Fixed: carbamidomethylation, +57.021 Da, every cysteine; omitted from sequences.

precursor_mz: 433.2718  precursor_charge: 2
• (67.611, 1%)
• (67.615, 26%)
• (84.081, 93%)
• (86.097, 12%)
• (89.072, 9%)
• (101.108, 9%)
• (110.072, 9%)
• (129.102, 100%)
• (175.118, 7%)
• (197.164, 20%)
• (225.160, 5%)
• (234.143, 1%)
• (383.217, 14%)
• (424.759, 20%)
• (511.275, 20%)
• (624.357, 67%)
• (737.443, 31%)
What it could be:
- KIIQHAR: 99%
Modifications: none
Calculated monoisotopic mass: 864.5294 Da
Share of listed intensity explained: 65%
Cleavages seen: 5 of 6
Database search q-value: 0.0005
Protein's organism: Pseudomonas putida
Measured neutral mass: 864.529 Da
Residues the ladder does not order: H5-A6
Assigned peaks:
| m/z | ion |
|---|---|
| 175.118 | y1 |
| 383.217 | y3 |
| 511.275 | y4 |
| 624.357 | y5 |
| 737.443 | y6 |
| 225.160 | b2-NH3 |
| 101.108 | a1 |
| 424.759 | p-NH3(2+) |
| 84.081 | K-NH3 immonium |
| 86.097 | L/I immonium |
| 110.072 | H immonium |

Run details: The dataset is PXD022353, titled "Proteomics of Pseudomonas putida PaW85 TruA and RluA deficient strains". In terms of species, the sample is from Pseudomonas putida KT2440. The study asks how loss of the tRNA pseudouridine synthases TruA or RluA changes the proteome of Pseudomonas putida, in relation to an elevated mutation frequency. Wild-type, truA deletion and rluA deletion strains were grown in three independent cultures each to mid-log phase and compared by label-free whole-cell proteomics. Experimental condition: strain: PaW85 (KT2440 isogenic); material: whole cells; genotype: truA deletion; medium: M9 glucose + casamino acids; time: mid-log phase. Peptides were generated by digestion with trypsin. Recorded on LTQ Orbitrap XL.